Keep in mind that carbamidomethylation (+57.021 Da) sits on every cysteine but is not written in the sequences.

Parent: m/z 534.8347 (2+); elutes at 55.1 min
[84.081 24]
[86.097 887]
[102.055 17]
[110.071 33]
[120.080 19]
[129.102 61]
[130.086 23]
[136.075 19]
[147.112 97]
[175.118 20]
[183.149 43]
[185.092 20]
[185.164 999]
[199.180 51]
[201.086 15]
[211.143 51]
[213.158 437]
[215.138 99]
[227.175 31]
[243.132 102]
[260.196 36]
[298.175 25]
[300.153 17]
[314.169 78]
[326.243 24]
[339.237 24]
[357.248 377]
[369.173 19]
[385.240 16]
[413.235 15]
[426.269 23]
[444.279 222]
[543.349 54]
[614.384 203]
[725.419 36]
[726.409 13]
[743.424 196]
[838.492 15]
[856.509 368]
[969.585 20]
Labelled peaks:
147.112  y1
260.196  y2
357.248  y3
444.279  y4
543.349  y5
614.384  y6
743.424  y7
856.509  y8
969.585  y9
213.158  b2
326.243  b3
129.102  y1-H2O
130.086  y1-NH3
339.237  y3-H2O
426.269  y4-H2O
725.419  y7-H2O
838.492  y8-H2O
185.164  a2
183.149  PL-CO internal
185.092  SP internal
199.180  IL-CO internal
201.086  EA internal
211.143  PL internal
215.138  LE-CO internal
227.175  IL internal
243.132  LE internal
298.175  SPL internal
300.153  EAV internal
314.169  LEA internal
413.235  LEAV internal
84.081  imm(K-NH3)
86.097  imm(L/I)
102.055  imm(E)
Leading candidate: VILEAVSPLK, 99%
Modified residues: none; Elemental formula: C50H89N11O14; Error: -3.9 ppm; Share of listed intensity explained: 97%; Bond coverage: 9 of 9; From protein: Bifunctional protein FolD (folD, A0A0K2G8C4); Species: Nitrospira moscoviensis; Precursor neutral mass: 1067.655 Da; Residues whose order the peaks leave open: none

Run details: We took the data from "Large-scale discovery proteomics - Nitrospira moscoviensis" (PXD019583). The sample originates from Nitrospira moscoviensis. Proteolysis: trypsin. MS/MS acquired on Q Exactive.